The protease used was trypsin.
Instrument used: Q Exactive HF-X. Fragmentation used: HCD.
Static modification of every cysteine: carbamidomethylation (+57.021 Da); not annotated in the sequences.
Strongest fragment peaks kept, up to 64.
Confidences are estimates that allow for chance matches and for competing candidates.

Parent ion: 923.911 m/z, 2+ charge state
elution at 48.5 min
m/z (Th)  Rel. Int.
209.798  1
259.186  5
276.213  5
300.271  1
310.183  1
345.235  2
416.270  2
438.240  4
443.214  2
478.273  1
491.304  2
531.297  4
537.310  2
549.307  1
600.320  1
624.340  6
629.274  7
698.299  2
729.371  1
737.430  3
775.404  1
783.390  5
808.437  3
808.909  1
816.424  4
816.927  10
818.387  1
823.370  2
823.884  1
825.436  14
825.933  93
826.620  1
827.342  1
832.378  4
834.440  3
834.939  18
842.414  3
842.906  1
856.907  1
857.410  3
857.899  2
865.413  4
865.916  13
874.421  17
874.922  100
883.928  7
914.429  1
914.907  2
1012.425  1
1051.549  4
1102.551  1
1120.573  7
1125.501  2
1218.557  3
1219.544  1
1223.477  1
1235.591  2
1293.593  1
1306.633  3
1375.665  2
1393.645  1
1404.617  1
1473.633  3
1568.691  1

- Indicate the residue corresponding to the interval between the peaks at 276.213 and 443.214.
  The two peaks differ by 167.001; this matches serine (S) with phosphorylation, residue mass 166.998.

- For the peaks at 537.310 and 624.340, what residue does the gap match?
  Subtraction gives 87.030, which matches the residue mass of serine (S) (87.032).

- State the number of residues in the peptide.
  15 residues in total.

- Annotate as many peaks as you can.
  310.183 y2 +ER[Label:13C(6)] | 438.240 y3 +Q | 537.310 y4 +V | 624.340 y5 +S | 737.430 y6 +L | 1051.549 y9 +ENA | 1218.557 y10 +S[Phospho] | 1404.617 y12 +AD | 276.213 b2 +LR[Label:13C(6)] | 443.214 b3 +S[Phospho] | 629.274 b5 +AD | 1223.477 b10 | 1120.573 y10-H3PO4 | 1235.591 y11-H3PO4 | 1306.633 y12-H3PO4 | 1473.633 y13-H3PO4 | 818.387 y14-H3PO4 2+ | 259.186 b2-NH3 | 345.235 b3-H3PO4 | 416.270 b4-H3PO4 | 531.297 b5-H3PO4 | 698.299 b6-H3PO4 | 827.342 b7-H3PO4 | 1012.425 b9-H3PO4 | 1125.501 b10-H3PO4 | 1568.691 b14-H3PO4 | 874.922 precursor-H3PO4 2+ | 914.907 precursor-H2O 2+

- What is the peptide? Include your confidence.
  LR[Label:13C(6)]S[Phospho]ADS[Phospho]ENALSVQER[Label:13C(6)]
Probability: 99%
Other contenders: none found